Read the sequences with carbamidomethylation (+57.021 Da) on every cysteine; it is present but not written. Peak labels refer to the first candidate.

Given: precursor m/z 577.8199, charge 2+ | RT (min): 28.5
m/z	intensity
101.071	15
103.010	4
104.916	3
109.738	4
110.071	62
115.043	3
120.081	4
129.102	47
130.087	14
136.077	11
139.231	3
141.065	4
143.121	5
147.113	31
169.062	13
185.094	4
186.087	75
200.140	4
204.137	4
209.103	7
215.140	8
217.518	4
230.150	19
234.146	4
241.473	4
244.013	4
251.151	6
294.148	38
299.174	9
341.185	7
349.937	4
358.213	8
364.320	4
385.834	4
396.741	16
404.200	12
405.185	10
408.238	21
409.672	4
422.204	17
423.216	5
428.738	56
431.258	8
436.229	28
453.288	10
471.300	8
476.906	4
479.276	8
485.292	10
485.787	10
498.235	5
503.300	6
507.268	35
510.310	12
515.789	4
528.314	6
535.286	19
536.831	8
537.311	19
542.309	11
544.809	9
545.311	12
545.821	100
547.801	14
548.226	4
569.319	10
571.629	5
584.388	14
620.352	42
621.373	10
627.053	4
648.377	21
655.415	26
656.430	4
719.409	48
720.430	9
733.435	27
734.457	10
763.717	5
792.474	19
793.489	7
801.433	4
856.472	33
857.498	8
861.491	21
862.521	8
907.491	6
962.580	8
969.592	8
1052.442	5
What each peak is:
101.071: Q immonium
110.071: H immonium
129.102: y1-H2O
130.087: y1-NH3
147.113: y1
169.062: b2-NH3
186.087: b2
209.103: internal-HA
230.150: y2-CH4SO
251.151: internal-LH
294.148: y2
299.174: b3
358.213: b7-H2O++
396.741: y7-CH4SO++
405.185: y3-NH3
408.238: a4
422.204: y3
428.738: y7++
431.258: b8++
436.229: b4
507.268: b5
535.286: y4
542.309: y9++
545.821: parent-CH4SO++
620.352: b6
648.377: y5
655.415: y6-CH4SO
719.409: y6
733.435: b7
792.474: y7-CH4SO
856.472: y7
861.491: b8
Top candidate: ANLHALIQM(+15.99)K [almost certain]
Modifications: oxidation on M9; Elemental formula: C50H87N15O14S; Precursor error: -2.2 ppm; Protein match: Rapamycin-insensitive companion of mTOR (RICTOR, Q6R327); Species: Homo sapiens; Neutral mass: 1153.625 Da

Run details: Source species: Homo sapiens. Peptides were produced with trypsin as the protease. Spectra were acquired by HCD fragmentation.